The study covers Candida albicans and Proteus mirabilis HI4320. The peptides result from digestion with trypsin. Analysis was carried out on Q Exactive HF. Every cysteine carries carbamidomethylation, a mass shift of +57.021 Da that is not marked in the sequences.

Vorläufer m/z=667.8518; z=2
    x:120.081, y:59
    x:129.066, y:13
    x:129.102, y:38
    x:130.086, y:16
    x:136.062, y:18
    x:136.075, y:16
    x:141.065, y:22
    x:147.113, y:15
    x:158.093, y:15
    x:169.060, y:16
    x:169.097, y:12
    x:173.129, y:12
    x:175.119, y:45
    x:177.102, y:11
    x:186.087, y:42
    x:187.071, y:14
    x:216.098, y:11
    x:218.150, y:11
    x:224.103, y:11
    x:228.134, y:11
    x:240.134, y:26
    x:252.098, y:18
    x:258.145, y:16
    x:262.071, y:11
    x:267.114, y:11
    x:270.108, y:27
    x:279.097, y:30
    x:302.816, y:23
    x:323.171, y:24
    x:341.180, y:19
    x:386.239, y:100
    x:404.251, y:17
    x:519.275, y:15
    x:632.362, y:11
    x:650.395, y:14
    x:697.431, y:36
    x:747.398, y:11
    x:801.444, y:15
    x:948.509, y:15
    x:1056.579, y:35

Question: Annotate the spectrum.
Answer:
147.113  y1 +K
218.150  y2 +A
386.239  y4 +PA
801.444  y8
948.509  y9 +F
187.071  b2 +EG
129.102  y1-H2O
130.086  y1-NH3
169.060  b2-H2O
270.108  b3-H2O
240.134  PAA internal
258.145  GTV internal
120.081  F immonium

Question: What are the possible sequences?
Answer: EGTVFTTNVPAAK (confidence 99%)

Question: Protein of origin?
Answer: N-acetyl-D-glucosamine kinase (PMI3095, B4F0Q9, Proteus mirabilis), residues 72 to 84.

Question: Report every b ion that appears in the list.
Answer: b2.

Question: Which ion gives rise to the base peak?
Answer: The ion observed at m/z 386.239 is y4. It represents the last 4 residues (PAAK), charge 1+.